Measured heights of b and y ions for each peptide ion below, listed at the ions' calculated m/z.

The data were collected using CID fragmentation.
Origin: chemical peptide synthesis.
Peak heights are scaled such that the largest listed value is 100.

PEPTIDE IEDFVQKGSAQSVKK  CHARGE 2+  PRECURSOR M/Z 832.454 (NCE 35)
243.134	2	b2
275.208	6	y2
358.161	12	b3
374.276	5	y3
461.308	9	y4
502.756	1	b9^2
505.229	9	b4
530.809	4	y10^2
580.343	5	y11^2
589.367	6	y5
602.304	2	b11^2
604.298	12	b5
645.820	3	b12^2
653.878	65	y12^2
660.404	11	y6
695.354	1	b13^2
711.391	70	y13^2
732.356	11	b6
747.436	13	y7
759.402	11	b14^2
775.912	12	y14^2
804.457	100	y8
860.451	7	b7
917.473	5	b8
932.552	50	y9
1004.505	7	b9
1060.611	36	y10
1075.542	6	b10
1159.679	16	y11
1203.600	9	b11
1290.632	5	b12
1306.748	2	y12
1389.701	22	b13
1421.775	3	y13
1517.796	8	b14

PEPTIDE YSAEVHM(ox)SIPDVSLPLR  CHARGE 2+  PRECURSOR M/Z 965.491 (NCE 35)
385.256	11	y3
498.340	3	y4
550.251	3	b5
566.261	1	b10^2
585.372	11	y5
684.440	34	y6
687.310	11	b6
690.869	13	y12^2
716.824	1	b13^2
740.403	5	y13^2
773.366	2	b14^2
799.467	3	y7
804.924	3	y14^2
834.345	9	b7
840.443	7	y15^2
883.959	3	y16^2
896.520	100	y8
921.377	11	b8
1009.604	8	y9
1034.461	43	b9
1096.636	23	y10
1131.514	2	b10
1243.672	13	y11
1246.541	20	b11
1345.609	5	b12
1380.730	11	y12
1432.641	1	b13
1479.799	3	y13
1545.725	8	b14
1755.862	2	b16

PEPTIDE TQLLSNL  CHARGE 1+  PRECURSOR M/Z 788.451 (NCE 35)
230.114	15	b2
246.145	2	y2
333.177	7	y3
343.198	75	b3
446.261	37	y4
456.282	100	b4
543.314	74	b5
559.345	98	y5
657.357	82	b6
687.404	4	y6

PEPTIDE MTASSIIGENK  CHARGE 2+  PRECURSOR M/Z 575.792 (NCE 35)
233.095	22	b2
261.156	16	y2
304.133	4	b3
390.198	9	y3
391.165	12	b4
424.230	5	y8^2
447.220	74	y4
459.748	14	y9^2
478.197	4	b5
510.272	9	y10^2
560.304	64	y5
591.281	11	b6
673.388	23	y6
704.365	18	b7
760.420	33	y7
761.386	16	b8
847.452	44	y8
890.429	12	b9
918.489	100	y9
1004.472	7	b10
1019.537	22	y10

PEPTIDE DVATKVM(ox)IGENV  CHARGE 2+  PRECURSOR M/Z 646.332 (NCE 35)
215.103	17	b2
232.129	23	y2
286.140	12	b3
361.172	4	y3
387.187	21	b4
418.193	36	y4
503.766	2	y9^2
515.282	16	b5
530.771	17	b10^2
531.277	64	y5
539.284	83	y10^2
587.792	100	b11^2
588.818	21	y11^2
614.351	48	b6
678.313	22	y6
761.386	60	b7
777.381	35	y7
874.470	92	b8
905.476	20	y8
931.492	11	b9
1006.524	26	y9
1060.534	47	b10
1077.561	28	y10
1176.629	2	y11

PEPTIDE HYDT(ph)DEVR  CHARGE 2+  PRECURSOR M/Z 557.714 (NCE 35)
175.119	23	y1
259.632	2	y4^2
274.187	78	y2
301.130	51	b2
356.602	2	b5^2
403.230	37	y3
407.653	3	y6^2
416.156	19	b3
421.124	5	b6^2
470.658	6	b7^2
489.184	8	y7^2
518.257	100	y4
597.170	8	b4
699.271	6	y5
712.197	25	b5
814.298	31	y6
841.240	46	b6
940.308	17	b7
977.361	24	y7

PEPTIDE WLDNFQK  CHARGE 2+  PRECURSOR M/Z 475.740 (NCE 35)
147.113	3	y1
275.171	2	y2
300.171	26	b2
415.198	3	b3
422.240	2	y3
536.283	7	y4
651.310	100	y5
676.309	2	b5
764.394	17	y6
804.367	6	b6

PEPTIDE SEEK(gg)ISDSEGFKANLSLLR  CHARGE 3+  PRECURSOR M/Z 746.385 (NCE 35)
217.082	2	b2
346.124	3	b3
358.227	2	y6^2
401.287	2	y3
457.793	9	y8^2
488.319	9	y4
531.327	4	y9^2
559.838	22	y10^2
588.262	18	b4
601.403	4	y5
624.359	7	y11^2
662.289	6	b11^2
667.875	72	y12^2
701.346	28	b5
715.446	17	y6
725.388	30	y13^2
726.336	4	b12^2
761.855	3	b13^2
768.904	100	y14^2
786.483	19	y7
788.378	4	b6
818.876	2	b14^2
825.446	68	y15^2
875.418	4	b15^2
903.405	6	b7
914.578	7	y8
918.934	1	b16^2
946.515	33	y16^2
975.476	2	b17^2
990.437	3	b8
1011.037	36	y17^2
1032.018	4	b18^2
1061.647	3	y9
1118.668	2	y10
1119.480	5	b9
1176.501	1	b10
1247.711	1	y11
1323.570	3	b11

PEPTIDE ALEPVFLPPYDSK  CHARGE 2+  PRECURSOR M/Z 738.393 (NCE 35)
314.171	5	b3
349.172	2	y3
411.224	1	b4
510.292	6	b5
512.235	1	y4
533.284	3	y9^2
581.811	76	y10^2
609.288	7	y5
646.332	26	y11^2
657.361	20	b6
702.874	12	y12^2
706.341	100	y6
770.445	67	b7
819.425	16	y7
867.497	8	b8
964.550	3	b9
966.493	19	y8
1065.562	3	y9
1127.614	3	b10
1162.614	53	y10
1291.657	1	y11
1329.672	3	b12